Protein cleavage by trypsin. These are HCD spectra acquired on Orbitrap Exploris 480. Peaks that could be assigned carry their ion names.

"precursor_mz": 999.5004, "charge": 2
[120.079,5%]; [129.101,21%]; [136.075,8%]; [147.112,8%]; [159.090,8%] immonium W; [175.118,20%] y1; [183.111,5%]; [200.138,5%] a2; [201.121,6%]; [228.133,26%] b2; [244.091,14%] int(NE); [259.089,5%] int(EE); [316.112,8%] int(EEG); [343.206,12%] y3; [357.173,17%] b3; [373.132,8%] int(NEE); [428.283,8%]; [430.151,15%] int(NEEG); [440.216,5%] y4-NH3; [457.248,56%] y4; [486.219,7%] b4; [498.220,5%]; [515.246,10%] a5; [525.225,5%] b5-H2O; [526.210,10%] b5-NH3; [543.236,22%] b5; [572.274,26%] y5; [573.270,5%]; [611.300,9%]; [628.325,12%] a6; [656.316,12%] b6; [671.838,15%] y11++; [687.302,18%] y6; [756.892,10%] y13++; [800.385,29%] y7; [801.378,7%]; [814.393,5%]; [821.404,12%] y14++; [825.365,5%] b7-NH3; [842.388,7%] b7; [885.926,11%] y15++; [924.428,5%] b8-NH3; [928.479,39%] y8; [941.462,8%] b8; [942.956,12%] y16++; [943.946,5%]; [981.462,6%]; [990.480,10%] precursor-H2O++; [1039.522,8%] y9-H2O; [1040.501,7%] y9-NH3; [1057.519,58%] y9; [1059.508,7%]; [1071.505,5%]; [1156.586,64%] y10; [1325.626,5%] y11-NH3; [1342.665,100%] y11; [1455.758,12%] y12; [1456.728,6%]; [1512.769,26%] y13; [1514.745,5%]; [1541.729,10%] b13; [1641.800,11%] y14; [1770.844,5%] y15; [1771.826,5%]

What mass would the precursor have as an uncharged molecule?
1996.986 Da, obtained as 2 × (m/z − 1.00728).

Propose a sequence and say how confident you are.
INEEGIWVEKLDDNPAR 99%

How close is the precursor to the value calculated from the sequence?
The error is +0.4 ppm relative to the theoretical m/z of 999.5000.

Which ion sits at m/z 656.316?
m/z 656.316 is labelled b6, which refers to the first 6 residues (INEEGI), charge 1+.

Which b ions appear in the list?
b2, b3, b4, b5, b6, b7, b8 and b13.

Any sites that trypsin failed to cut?
The count is 1, after K10.